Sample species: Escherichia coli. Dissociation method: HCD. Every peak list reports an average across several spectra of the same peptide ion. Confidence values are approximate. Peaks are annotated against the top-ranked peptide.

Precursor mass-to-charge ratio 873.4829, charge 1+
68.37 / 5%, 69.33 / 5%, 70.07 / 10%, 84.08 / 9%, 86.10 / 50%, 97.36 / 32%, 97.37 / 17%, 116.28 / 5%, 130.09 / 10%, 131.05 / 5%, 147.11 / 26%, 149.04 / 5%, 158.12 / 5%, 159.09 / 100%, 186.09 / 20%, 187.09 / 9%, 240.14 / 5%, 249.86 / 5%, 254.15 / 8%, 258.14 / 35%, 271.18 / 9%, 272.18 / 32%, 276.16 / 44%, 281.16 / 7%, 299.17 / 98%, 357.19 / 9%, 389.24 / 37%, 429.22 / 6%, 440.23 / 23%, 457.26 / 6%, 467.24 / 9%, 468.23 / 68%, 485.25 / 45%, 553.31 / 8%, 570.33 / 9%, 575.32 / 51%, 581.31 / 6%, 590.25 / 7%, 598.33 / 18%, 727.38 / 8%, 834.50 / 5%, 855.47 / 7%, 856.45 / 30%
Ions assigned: imm(W) = 159.09, b3 = 299.17, b4-NH3 = 468.23, y4 = 575.32, imm(L/I) = 86.10, b4 = 485.25, y2 = 276.16, y3 = 389.24, y2-H2O = 258.14, precursor-NH3 = 856.45, y1 = 147.11, b2 = 186.09, b5 = 598.33, a3 = 271.18, b4-H2O = 467.24, imm(K-NH3) = 84.08, internal-GIW = 357.19, a5 = 570.33, b6 = 727.38, precursor-H2O = 855.47, internal-WIE = 429.22, a4 = 457.26, b5-NH3 = 581.31
Proposed sequence: QGIWIEK, probability 99%
Modifications: none
Calculated mass: 872.4756 Da
Bond coverage: 5 of 6
From protein: Fumarate hydratase class I, aerobic (fumA, P0AC33)
Protein positions: 331-337
Organism: Escherichia coli
Residues the ladder does not order: Q1-G2